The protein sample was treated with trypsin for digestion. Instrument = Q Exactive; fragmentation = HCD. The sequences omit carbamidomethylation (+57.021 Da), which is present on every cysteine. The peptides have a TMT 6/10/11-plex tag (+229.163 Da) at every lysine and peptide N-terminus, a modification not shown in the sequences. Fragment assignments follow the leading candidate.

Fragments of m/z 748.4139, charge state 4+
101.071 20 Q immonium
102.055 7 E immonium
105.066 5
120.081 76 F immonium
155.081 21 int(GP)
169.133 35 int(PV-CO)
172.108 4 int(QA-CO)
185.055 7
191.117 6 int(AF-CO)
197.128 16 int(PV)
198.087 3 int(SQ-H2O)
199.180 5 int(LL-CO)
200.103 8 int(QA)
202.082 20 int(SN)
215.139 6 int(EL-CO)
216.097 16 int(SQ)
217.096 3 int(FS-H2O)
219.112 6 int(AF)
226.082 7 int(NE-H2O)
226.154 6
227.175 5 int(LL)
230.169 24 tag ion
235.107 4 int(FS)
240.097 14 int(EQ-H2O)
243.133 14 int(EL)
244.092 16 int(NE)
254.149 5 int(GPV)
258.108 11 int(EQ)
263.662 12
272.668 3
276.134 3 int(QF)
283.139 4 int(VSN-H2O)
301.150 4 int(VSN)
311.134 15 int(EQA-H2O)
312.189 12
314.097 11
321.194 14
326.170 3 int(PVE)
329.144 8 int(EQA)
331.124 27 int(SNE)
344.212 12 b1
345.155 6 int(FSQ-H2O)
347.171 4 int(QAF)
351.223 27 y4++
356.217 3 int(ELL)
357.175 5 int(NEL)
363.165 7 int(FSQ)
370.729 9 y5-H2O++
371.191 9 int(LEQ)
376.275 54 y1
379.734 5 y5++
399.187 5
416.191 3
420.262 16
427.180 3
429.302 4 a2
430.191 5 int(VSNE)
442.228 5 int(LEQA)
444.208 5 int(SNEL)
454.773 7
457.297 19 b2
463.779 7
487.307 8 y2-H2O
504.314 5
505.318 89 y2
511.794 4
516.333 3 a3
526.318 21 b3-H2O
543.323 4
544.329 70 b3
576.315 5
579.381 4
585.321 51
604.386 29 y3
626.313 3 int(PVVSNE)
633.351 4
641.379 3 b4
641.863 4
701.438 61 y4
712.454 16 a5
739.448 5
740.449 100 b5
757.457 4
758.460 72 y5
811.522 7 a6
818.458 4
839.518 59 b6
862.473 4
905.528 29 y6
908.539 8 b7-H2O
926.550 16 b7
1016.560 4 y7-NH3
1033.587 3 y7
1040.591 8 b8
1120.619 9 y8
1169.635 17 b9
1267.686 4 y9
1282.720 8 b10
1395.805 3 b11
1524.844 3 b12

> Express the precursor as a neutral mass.
It comes to 2989.626 Da, via (m/z − 1.00728) × 4.

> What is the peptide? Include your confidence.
{"NLSPVVSNELLEQAFSQFGPVEK": "99%"}